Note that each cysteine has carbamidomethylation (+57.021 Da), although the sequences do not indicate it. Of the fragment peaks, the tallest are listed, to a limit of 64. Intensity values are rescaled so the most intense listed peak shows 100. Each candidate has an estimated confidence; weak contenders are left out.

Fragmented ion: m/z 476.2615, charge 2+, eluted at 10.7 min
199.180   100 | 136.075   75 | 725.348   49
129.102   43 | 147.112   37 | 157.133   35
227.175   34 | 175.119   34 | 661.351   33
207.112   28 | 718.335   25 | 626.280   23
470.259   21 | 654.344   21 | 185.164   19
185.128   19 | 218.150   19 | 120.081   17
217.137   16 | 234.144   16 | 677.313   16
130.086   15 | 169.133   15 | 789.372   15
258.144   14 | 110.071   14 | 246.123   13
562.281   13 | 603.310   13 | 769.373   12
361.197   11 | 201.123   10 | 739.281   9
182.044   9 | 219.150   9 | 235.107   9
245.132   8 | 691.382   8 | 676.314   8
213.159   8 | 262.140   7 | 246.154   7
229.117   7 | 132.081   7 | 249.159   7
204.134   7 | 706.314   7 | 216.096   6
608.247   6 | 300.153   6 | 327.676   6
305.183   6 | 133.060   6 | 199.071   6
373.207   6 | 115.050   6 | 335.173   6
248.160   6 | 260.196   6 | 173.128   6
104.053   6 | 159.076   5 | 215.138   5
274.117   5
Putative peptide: LIVSM(ox)SASK, probability 99%
Modified residues: oxidation on M5 | Theoretical neutral mass: 950.5107 Da | Precursor error: -2.3 ppm | Matched intensity: 36% | Bonds covered: 5 of 8 | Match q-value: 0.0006 | Neutral mass: 950.508 Da
Assigned peaks:
199.180   100 = a2 | 136.075   75 = ? | 725.348   49 = y7
129.102   43 = y1-H2O | 147.112   37 = y1 | 157.133   35 = ?
227.175   34 = b2 | 175.119   34 = ? | 661.351   33 = y7-CH4SO
207.112   28 = ? | 718.335   25 = ? | 626.280   23 = y6
470.259   21 = ? | 654.344   21 = ? | 185.164   19 = ?
185.128   19 = ? | 218.150   19 = ? | 120.081   17 = ?
217.137   16 = ? | 234.144   16 = y2 | 677.313   16 = ?
130.086   15 = y1-NH3 | 169.133   15 = ? | 789.372   15 = ?
258.144   14 = ? | 110.071   14 = ? | 246.123   13 = ?
562.281   13 = y6-CH4SO | 603.310   13 = ? | 769.373   12 = ?
361.197   11 = ? | 201.123   10 = ? | 739.281   9 = ?
182.044   9 = ? | 219.150   9 = ? | 235.107   9 = ?
245.132   8 = ? | 691.382   8 = ? | 676.314   8 = ?
213.159   8 = ? | 262.140   7 = ? | 246.154   7 = ?
229.117   7 = ? | 132.081   7 = ? | 249.159   7 = ?
204.134   7 = ? | 706.314   7 = ? | 216.096   6 = ?
608.247   6 = ? | 300.153   6 = ? | 327.676   6 = ?
305.183   6 = y3 | 133.060   6 = ? | 199.071   6 = ?
373.207   6 = ? | 115.050   6 = ? | 335.173   6 = ?
248.160   6 = ? | 260.196   6 = ? | 173.128   6 = ?
104.053   6 = imm M | 159.076   5 = ? | 215.138   5 = ?
274.117   5 = ?

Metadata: Sample source (organism): Arabidopsis thaliana. Sample conditions: material: anthers; time: flower stage 12-15; genotype: QQS overexpression (35S:QQS-Flag); extract: anti-FLAG immunoprecipitation. enzyme=trypsin. Data were collected with HCD fragmentation on LTQ.